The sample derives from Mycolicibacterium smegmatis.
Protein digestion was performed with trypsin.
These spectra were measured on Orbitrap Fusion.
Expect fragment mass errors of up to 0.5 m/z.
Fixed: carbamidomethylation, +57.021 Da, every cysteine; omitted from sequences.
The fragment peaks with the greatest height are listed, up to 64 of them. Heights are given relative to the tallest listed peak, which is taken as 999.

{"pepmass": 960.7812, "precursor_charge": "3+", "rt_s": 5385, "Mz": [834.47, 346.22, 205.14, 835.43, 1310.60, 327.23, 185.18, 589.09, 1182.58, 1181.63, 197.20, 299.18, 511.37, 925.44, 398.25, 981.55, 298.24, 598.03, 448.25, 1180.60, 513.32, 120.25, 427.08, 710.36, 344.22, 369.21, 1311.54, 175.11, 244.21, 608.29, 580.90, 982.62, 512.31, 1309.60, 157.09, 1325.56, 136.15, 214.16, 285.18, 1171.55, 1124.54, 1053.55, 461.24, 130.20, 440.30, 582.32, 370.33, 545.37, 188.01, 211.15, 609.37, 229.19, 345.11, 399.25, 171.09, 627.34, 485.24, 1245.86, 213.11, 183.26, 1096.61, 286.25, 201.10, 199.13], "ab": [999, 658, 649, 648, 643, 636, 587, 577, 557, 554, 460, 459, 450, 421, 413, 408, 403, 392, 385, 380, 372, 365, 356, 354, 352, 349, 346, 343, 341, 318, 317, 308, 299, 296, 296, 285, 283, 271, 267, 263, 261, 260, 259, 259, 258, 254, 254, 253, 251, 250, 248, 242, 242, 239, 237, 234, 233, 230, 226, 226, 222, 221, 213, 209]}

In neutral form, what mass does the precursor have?
The expression (m/z − 1.00728) × 3 evaluates to 2879.322 Da.

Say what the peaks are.
175.11  y1
346.22  y3
461.24  y4
608.29  y5
369.21  y6(2+)
834.47  y7
981.55  y8
1096.61  y9
1325.56  y11
1310.60  y24(2+)
398.25  b3
327.23  b6(2+)
157.09  y1-H2O
214.16  y2-H2O
120.25  Imm-F
835.43  y7+i
982.62  y8+i

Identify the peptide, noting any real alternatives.
IM[Oxidation]HAALSINGSTVMLNDDFPEFDNGR
Certainty: confident, 98%

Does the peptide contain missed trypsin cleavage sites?
Missed sites: 0.

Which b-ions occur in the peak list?
b3 and b6.